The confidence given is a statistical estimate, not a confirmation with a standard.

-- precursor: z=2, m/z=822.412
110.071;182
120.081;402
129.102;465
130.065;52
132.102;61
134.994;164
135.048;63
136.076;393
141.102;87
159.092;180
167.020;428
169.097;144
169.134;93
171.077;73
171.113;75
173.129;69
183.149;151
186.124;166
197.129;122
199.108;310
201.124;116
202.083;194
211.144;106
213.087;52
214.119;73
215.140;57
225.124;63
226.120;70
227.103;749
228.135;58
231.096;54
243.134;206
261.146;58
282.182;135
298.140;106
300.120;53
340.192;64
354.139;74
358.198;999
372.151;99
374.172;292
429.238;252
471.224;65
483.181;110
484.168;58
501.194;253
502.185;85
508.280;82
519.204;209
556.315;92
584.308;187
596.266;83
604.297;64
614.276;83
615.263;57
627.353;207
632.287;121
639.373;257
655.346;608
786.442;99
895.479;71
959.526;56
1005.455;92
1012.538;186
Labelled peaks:
132.102,y1
261.146,y2
358.198,y3
429.238,y4
639.373,y6
786.442,y7
1012.538,y9
202.083,b2
519.204,b5
632.287,b6
1005.455,b9
243.134,y2-H2O
372.151,b4-H2O
501.194,b5-H2O
502.185,b5-NH3
614.276,b6-H2O
615.263,b6-NH3
604.297,a6
282.182,PIA internal
298.140,APE internal
374.172,PEF internal
471.224,PEFP internal
508.280,PIAPE internal
584.308,PEFPI internal
655.346,PEFPIA internal
120.081,imm F
Possible peptides:
- NSSTEIPEFPIAPEI (confidence 0.99)
Molecular formula: C74H114N16O26
Theoretical neutral mass: 1642.8090 Da
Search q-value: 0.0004
Protein's organism: Homo sapiens
Residues whose order the peaks leave open: N1-S2, S3-E5, P7-E8, P10-I11

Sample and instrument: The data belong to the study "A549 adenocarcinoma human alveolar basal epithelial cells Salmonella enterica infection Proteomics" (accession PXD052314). Species in the dataset: Escherichia coli and Homo sapiens. Recorded for this sample: strain: A549; material: cells. Peptides analyzed as is, no protease digest. Spectra were recorded on Orbitrap Exploris 480 using HCD fragmentation.